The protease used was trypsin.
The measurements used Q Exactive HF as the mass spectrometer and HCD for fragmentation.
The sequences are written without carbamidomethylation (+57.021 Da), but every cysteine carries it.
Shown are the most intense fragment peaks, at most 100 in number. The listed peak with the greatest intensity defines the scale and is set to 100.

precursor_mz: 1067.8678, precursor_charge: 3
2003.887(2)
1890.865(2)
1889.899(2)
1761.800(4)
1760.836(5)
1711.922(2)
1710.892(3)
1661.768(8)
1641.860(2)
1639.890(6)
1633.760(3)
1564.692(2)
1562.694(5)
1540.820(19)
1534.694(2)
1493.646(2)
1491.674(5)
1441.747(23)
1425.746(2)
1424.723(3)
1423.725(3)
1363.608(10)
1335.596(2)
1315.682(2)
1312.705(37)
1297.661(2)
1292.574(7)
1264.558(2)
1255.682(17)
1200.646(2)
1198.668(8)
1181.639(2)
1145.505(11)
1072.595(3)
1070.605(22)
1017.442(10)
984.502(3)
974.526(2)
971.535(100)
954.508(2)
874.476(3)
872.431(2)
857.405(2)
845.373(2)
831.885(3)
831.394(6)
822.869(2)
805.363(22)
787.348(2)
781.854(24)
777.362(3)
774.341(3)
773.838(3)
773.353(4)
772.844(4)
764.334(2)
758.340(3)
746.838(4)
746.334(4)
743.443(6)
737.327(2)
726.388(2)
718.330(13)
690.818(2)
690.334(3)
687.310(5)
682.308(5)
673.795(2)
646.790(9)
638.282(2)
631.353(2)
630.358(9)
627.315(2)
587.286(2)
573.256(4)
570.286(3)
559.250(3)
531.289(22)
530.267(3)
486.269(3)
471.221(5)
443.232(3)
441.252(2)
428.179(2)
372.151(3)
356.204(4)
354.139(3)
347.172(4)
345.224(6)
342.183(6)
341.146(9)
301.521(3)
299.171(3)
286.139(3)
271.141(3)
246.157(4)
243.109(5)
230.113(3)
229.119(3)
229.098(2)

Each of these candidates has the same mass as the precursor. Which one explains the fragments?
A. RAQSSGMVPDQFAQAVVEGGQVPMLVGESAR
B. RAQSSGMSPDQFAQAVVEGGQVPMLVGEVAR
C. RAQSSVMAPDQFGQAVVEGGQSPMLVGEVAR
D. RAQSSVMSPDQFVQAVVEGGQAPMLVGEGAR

Option B: RAQSSGMSPDQFAQAVVEGGQVPMLVGEVAR. The counts of b and y ions that match are 6 for A, 36 for B, 11 for C and 4 for D.

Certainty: firm
What each peak is: y2 at 246.157; y3 at 345.224; y5 at 531.289; y6 at 630.358; y7 at 743.443; y8 at 874.476; y9 at 971.535; y9²⁺ at 486.269; y10 at 1070.605; y11 at 1198.668; y12 at 1255.682; y13 at 1312.705; y14 at 1441.747; y15 at 1540.820; y16 at 1639.890; b3 at 356.204; b4 at 443.232; b5 at 530.267; b6 at 587.286; b7 at 718.330; b8 at 805.363; b10 at 1017.442; b11 at 1145.505; b11²⁺ at 573.256; b12 at 1292.574; b12²⁺ at 646.790; b13 at 1363.608; b13²⁺ at 682.308; b14 at 1491.674; b14²⁺ at 746.334; b15 at 1562.694; b15²⁺ at 781.854; b16 at 1661.768; b16²⁺ at 831.394; b17 at 1760.836; b18 at 1889.899; y9-NH3 at 954.508; y11-NH3 at 1181.639; y14-H2O at 1423.725; y14-NH3 at 1424.723; b8-H2O at 787.348; b12-NH3²⁺ at 638.282; b13-NH3²⁺ at 673.795; b14-H2O²⁺ at 737.327; b15-H2O²⁺ at 772.844; b15-NH3²⁺ at 773.353; b16-NH3²⁺ at 822.869; a7 at 690.334; a8 at 777.362; internal VE at 229.119; internal GGQ at 243.109; internal AQA at 271.141; internal VEG at 286.139; internal QAV at 299.171; internal PDQ at 341.146; internal PML at 342.183; internal QFA at 347.172; internal EGGQ at 372.151; internal SPDQ at 428.179; internal VPML at 441.252; internal PDQFA at 559.250; internal PMLVGE at 627.315; internal PDQFAQ at 687.310; b14²⁺ iso1 at 746.838